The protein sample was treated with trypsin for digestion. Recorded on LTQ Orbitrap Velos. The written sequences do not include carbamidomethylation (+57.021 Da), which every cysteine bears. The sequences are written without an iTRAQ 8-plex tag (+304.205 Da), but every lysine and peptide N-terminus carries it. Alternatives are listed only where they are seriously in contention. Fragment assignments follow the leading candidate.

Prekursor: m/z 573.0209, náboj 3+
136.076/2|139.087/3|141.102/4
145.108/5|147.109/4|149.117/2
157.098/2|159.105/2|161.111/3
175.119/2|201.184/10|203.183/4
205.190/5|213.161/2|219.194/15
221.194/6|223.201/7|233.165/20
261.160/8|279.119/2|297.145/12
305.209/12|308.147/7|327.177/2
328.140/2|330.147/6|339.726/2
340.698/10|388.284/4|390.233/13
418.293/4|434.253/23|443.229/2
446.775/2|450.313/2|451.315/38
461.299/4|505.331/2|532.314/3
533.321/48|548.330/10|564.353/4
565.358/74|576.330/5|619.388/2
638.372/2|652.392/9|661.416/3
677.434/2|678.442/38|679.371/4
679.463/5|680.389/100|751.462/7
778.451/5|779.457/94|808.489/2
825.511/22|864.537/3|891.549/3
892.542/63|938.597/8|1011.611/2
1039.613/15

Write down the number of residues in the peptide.
The peptide has 9 residues.

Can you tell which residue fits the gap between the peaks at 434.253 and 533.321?
The separation is 99.068, consistent with valine (V) at residue mass 99.068.

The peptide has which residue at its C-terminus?
Lysine [K].

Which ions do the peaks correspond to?
451.315 → y1
565.358 → y2
678.442 → y3
339.726 → y3++
825.511 → y4
938.597 → y5
434.253 → b1
533.321 → b2
680.389 → b3
779.457 → b4
892.542 → b5
1039.613 → b6
548.330 → y2-NH3
661.416 → y3-NH3
808.489 → y4-NH3
505.331 → a2
652.392 → a3
751.462 → a4
1011.611 → a6
213.161 → internal-VL
233.165 → internal-LF-CO
261.160 → internal-LF
305.209 → tag ion

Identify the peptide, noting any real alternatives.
{"Q(+0.98)VFVLFLNK": "confident, 99%"}

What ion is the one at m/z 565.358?
m/z 565.358 is y2: the last 2 residues (NK), charge 1+.

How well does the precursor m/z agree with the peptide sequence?
m/z (calc) = 573.0218; error = -1.6 ppm.